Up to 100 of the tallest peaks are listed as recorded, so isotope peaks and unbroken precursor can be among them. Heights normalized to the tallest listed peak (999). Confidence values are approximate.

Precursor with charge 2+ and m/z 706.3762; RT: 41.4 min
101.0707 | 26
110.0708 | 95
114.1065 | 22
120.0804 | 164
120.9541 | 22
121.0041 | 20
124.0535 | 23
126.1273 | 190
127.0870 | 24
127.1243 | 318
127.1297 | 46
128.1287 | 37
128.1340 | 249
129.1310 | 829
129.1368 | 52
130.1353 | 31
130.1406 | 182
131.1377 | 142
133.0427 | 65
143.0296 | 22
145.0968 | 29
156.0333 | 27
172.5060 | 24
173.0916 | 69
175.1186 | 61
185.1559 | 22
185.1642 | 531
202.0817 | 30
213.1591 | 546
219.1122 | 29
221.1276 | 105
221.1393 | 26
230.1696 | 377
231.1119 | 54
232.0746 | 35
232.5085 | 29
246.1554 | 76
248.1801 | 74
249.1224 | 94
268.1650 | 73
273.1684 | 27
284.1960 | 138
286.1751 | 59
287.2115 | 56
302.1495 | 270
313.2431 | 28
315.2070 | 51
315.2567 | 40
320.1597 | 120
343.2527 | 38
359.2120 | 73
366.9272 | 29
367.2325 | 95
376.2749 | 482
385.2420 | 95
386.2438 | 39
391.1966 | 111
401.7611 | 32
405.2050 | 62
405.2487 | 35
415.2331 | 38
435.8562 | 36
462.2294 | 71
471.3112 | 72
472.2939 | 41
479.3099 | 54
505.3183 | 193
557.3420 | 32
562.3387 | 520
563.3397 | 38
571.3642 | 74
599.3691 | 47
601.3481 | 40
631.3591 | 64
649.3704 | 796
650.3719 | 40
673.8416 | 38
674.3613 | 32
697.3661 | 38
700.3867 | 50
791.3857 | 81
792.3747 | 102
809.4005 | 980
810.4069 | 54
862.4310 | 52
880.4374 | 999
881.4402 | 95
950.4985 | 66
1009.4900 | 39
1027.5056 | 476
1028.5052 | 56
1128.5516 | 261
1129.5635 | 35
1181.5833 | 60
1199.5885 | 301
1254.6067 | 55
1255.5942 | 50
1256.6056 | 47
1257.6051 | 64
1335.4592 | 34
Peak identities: [(376.2749, "y1 +K[TMT6plex]"), (505.3183, "y2 +E"), (562.3387, "y3 +G"), (649.3704, "y4 +S"), (809.4005, "y5 +C[Carbamidomethyl]"), (405.2050, "y5^2"), (880.4374, "y6 +A"), (1027.5056, "y7 +F"), (1128.5516, "y8 +T"), (1199.5885, "y9 +A"), (213.1591, "b2 +VI"), (284.1960, "b3 +A"), (385.2420, "b4 +T"), (631.3591, "y4-18"), (791.3857, "y5-18"), (792.3747, "y5-17"), (862.4310, "y6-18"), (1009.4900, "y7-18"), (1181.5833, "y9-18"), (367.2325, "b4-18"), (185.1642, "a2"), (697.3661, "precursor-18^2"), (145.0968, "internal-AT-28"), (173.0916, "internal-AT"), (219.1122, "internal-FA"), (221.1276, "internal-TF-28"), (231.1119, "internal-TF-18"), (232.0746, "internal-AC[Carbamidomethyl]"), (249.1224, "internal-TF"), (268.1650, "internal-IAT-18"), (286.1751, "internal-IAT"), (302.1495, "internal-ATF-18"), (320.1597, "internal-ATF"), (391.1966, "internal-ATFA"), (120.0804, "immonium F"), (133.0427, "immonium C(cam)"), (230.1696, "tag ion"), (126.1273, "reporter"), (127.1243, "reporter"), (127.1297, "reporter"), (128.1287, "reporter"), (128.1340, "reporter"), (129.1310, "reporter"), (129.1368, "reporter"), (130.1353, "reporter"), (130.1406, "reporter"), (131.1377, "reporter"), (386.2438, "b4 M+1"), (563.3397, "y3 M+1"), (650.3719, "y4 M+1"), (810.4069, "y5 M+1"), (881.4402, "y6 M+1"), (1028.5052, "y7 M+1"), (1129.5635, "y8 M+1")]
Potential peptides:
  VIATFAC[Carbamidomethyl]SGEK[TMT6plex] | near certain
PTMs: carbamidomethylation on C7 and a TMT 6/10/11-plex tag on K11
Chemical formula: C59[13C]4H103N14[15N]O19S
Calculated mass: 1410.7380 Da
Cleavages seen: 9 of 10
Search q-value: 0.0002
Source protein: Aldehyde dehydrogenase domain-containing protein (ALDH9A1, A0ABI7W1L9)
Measured neutral mass: 1410.738 Da
Order taken from the database: V1-I2

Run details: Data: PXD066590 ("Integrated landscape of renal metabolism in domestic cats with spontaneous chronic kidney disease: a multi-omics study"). The sample derives from Felis catus. Tissue bead-beaten in RIPA, spiked with beta-lactoglobulin, reduced, alkylated, acetone precipitated, trypsin/Lys-C digested, TMT 6-plex labelled, pooled, RP and SCX cleaned; nanoLC-MS/MS on Orbitrap Fusion Lumos, three injections per TMT set. Conditions of this sample: material: kidney cortex. Proteins were proteolysed with trypsin. Instrument | Orbitrap Fusion Lumos.